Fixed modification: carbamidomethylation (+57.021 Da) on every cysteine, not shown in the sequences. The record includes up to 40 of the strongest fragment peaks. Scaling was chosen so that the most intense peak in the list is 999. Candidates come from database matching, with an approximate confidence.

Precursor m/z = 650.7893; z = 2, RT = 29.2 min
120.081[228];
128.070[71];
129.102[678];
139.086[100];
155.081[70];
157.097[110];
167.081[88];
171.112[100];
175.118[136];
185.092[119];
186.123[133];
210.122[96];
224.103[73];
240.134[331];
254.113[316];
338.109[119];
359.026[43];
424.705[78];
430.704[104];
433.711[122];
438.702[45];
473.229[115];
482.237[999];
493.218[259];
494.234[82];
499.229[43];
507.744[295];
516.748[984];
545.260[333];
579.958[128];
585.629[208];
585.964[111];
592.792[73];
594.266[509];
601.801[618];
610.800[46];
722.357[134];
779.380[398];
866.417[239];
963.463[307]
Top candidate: LGS[+79.9663]PSGKTGTCR 99%
Modified residues: phosphorylation on S3
Elemental formula: C48H86N17O21PS
Precursor error: -0.2 ppm
Explained intensity: 69%
Bond coverage: 8 of 11
From protein: Neuroblast differentiation-associated protein AHNAK (AHNAK, Q09666)
Neutral mass: 1299.564 Da
Annotated peaks:
120.081[228] (?);
128.070[71] (?);
129.102[678] (?);
139.086[100] (?);
155.081[70] (?);
157.097[110] (internal PS-CO);
167.081[88] (internal PS-H2O);
171.112[100] (b2);
175.118[136] (y1);
185.092[119] (internal PS);
186.123[133] (internal GK);
210.122[96] (?);
224.103[73] (?);
240.134[331] (b3-H3PO4);
254.113[316] (?);
338.109[119] (b3);
359.026[43] (?);
424.705[78] (y8-H2O(2+));
430.704[104] (?);
433.711[122] (y8(2+));
438.702[45] (?);
473.229[115] (y9-H2O(2+));
482.237[999] (y9(2+));
493.218[259] (y4);
494.234[82] (?);
499.229[43] (?);
507.744[295] (?);
516.748[984] (y10-H3PO4(2+));
545.260[333] (y11-H3PO4(2+));
579.958[128] (?);
585.629[208] (?);
585.964[111] (?);
592.792[73] (?);
594.266[509] (y5);
601.801[618] (p-H3PO4(2+));
610.800[46] (?);
722.357[134] (y6);
779.380[398] (y7);
866.417[239] (y8);
963.463[307] (y9)

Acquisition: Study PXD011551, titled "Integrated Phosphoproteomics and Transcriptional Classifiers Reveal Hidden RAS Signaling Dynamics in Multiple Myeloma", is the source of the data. The sample was obtained from Homo sapiens. The sample: health: multiple myeloma; strain: AMO-1; extract: phosphopeptide enrichment (Fe3+-IMAC). The digesting enzyme was trypsin. The measurements used Q Exactive Plus as the mass spectrometer and HCD for fragmentation.